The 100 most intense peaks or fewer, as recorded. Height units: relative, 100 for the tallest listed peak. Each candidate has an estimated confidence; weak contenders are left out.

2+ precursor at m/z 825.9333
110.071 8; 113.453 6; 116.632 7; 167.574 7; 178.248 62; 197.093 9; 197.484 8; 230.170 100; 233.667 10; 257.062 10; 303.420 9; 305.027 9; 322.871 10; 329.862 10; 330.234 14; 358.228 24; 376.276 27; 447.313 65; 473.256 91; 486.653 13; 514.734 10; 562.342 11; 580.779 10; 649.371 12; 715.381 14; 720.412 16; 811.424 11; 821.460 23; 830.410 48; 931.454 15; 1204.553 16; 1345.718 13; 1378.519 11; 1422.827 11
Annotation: y1+ +K(tmt) 376.276, y2+ +A 447.313, y3+ +D 562.342, y4+ +S 649.371, y5+ +A 720.412, y6+ +T 821.460, b1+ +(tmt)-Q 358.228, b2+ +D 473.256, b4+ +IE 715.381, b5+ +D 830.410, b6+ +T 931.454, b9+ +ASD 1204.553, a1+ 330.234, tag ion 230.170
Proposed peptide: (tmt)-QDIEDTASDAK(tmt), probability 0.99
PTMs: a TMT 6/10/11-plex tag on the N-terminus and a TMT 6/10/11-plex tag on K11 | From protein: DNA-binding protein RFX5 (RFX5, P48382) | Protein positions: 453-463

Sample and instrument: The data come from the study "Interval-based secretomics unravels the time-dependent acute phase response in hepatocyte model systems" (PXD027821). Species sampled: Homo sapiens. Recorded for this sample: material: secretome (cell culture supernatant). Digestion enzyme: trypsin. The instrument used was Q Exactive.